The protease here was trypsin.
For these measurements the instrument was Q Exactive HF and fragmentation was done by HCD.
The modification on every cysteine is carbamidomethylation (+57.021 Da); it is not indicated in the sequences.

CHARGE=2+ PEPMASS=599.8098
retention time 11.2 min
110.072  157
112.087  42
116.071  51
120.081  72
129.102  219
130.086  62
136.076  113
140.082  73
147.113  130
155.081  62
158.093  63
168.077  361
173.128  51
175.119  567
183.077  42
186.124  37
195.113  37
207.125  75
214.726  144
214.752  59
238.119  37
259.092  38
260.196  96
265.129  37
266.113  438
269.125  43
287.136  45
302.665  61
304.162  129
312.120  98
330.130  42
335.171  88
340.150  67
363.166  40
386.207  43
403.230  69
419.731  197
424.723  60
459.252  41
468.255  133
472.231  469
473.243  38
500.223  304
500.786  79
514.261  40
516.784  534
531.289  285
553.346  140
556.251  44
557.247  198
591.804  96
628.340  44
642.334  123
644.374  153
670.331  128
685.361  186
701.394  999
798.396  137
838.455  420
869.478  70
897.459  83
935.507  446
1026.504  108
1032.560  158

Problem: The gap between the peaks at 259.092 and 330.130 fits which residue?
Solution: It works out to 71.038, which fits alanine (A) (residue mass 71.037).

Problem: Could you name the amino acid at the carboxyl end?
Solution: Arginine, symbol R.

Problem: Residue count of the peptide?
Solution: Length: 11 residues.

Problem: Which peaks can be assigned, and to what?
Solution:
| m/z | ion |
|---|---|
| 112.087 | imm. R-17 |
| 158.093 | y1-17 |
| 175.119 | y1 |
| 259.092 | b2 |
| 312.120 | b3-18 |
| 330.130 | b3 |
| 514.261 | y4-17 |
| 531.289 | y4 |
| 628.340 | y5 |
| 685.361 | y6 |
| 869.478 | y8 |

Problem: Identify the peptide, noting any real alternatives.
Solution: EEAAIGPNEIR
Confidence in the match: 95%

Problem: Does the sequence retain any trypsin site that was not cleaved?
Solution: The peptide contains none.

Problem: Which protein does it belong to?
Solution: DNA/RNA-binding protein Alba-like domain-containing protein (LOC100825987, I1IXR2), residues 12 to 22.

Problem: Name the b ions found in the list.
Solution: b2 and b3.

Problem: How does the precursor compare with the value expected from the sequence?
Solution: Compared with the calculated m/z (599.8068), the error amounts to +5.1 ppm.